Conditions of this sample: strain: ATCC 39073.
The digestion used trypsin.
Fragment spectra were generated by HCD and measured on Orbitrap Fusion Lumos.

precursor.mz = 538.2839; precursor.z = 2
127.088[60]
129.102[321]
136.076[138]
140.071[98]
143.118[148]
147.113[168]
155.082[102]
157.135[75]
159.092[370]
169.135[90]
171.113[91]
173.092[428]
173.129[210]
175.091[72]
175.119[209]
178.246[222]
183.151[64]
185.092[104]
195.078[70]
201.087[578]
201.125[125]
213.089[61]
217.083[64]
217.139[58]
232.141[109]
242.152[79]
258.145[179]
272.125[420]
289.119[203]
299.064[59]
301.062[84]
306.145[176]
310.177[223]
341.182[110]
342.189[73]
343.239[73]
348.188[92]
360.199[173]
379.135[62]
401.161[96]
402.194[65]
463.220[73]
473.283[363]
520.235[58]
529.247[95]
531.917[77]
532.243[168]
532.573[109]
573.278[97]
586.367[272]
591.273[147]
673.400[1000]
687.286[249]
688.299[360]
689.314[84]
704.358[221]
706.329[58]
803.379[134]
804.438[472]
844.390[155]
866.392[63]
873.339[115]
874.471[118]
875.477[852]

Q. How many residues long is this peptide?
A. Residues: 10.

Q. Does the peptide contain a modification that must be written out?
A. No reportable modification.

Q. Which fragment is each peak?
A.
y1 175.119
y2 232.141
y3 360.199
y4 473.283
y5 586.367
y6 673.400
y7 804.438
y8 875.477
b2 201.087
b3 272.125
y3-H2O 342.189
a2 173.092
SL-CO internal 173.129
SL internal 201.125
IQ internal 242.152

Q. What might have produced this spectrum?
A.
- AEAMSLIQGR, 99%

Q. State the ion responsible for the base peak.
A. The peak at m/z 673.400 is assigned to y6, which represents the last 6 residues (SLIQGR), charge 1+.